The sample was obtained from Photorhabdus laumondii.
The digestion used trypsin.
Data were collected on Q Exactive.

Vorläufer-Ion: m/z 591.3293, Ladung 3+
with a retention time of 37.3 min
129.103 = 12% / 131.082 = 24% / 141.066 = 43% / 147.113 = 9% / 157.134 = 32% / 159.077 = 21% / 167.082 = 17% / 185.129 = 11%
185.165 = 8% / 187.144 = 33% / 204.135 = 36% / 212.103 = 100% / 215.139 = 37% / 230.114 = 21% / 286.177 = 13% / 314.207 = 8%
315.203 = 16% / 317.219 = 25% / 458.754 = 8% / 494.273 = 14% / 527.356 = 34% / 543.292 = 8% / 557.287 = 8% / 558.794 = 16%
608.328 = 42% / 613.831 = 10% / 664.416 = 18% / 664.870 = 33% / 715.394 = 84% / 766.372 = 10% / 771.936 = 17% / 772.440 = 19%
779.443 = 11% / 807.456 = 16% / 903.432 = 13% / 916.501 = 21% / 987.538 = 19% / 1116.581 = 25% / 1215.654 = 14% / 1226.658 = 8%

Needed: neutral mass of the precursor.
Result 1770.966 Da; calc: (m/z − 1.00728) × 3.

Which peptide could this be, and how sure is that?
GTAITLVEAHDHPLLGK
Estimated probability: 99%

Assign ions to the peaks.
y1-H2O = 129.103; a2 = 131.082; b2-H2O = 141.066; y1 = 147.113; int(AI-CO) = 157.134; b2 = 159.077; int(AI) = 185.129; int(IT-CO) = 187.144; y2 = 204.135; b3-H2O = 212.103; int(IT) = 215.139; b3 = 230.114; int(TAI) = 286.177; int(TLV) = 314.207; y3 = 317.219; y8 2+ = 458.754; y9 2+ = 494.273; y5 = 527.356; y10 2+ = 558.794; y11 2+ = 608.328; y6 = 664.416; y12 2+ = 664.870; y13 2+ = 715.394; y14 2+ = 771.936; y14 2+ iso1 = 772.440; y7 = 779.443; y15 2+ = 807.456; y8 = 916.501; y9 = 987.538; y10 = 1116.581; y11 = 1215.654

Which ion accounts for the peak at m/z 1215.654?
It is y11 at m/z 1215.654: the last 11 residues (VEAHDHPLLGK), charge 1+.

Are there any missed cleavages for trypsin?
No missed cleavages.